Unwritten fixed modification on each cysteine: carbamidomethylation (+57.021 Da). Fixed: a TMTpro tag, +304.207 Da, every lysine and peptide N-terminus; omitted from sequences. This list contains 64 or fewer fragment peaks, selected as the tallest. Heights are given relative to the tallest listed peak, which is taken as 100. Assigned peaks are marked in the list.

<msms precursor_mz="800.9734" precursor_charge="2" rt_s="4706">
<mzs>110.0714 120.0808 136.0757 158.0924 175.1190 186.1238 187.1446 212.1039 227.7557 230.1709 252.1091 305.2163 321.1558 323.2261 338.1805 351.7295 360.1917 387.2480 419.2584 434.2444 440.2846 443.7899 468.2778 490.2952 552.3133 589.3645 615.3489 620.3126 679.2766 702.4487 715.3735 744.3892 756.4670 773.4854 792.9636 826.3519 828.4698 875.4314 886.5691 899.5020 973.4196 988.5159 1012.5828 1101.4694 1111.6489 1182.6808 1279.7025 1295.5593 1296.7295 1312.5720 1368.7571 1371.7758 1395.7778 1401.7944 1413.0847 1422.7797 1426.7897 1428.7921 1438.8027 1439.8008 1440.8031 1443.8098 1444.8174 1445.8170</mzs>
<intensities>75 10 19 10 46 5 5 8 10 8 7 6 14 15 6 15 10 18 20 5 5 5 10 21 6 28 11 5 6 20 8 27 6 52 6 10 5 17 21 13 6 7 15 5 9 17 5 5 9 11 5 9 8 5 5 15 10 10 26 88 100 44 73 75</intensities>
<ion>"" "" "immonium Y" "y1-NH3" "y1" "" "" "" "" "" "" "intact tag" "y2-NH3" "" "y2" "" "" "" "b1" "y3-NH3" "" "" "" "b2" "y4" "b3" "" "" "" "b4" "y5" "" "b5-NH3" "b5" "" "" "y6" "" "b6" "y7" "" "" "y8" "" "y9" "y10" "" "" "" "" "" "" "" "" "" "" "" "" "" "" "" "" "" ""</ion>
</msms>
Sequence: NAVLAIYTIYR [99%]
Mods: only the fixed ones; Formula: C69[13C]7H122N16[15N]2O19; Error: +0.8 ppm; Share of listed intensity explained: 30%; Protein match: Coatomer subunit beta (COPB1, P53618); Protein positions: 154-164; Species: Homo sapiens; Observed mass: 1599.932 Da

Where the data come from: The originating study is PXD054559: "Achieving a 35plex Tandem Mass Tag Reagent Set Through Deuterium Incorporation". Source species: Homo sapiens. Sample details: material: cells. Protease for the digest: trypsin. Peptides were fragmented with HCD.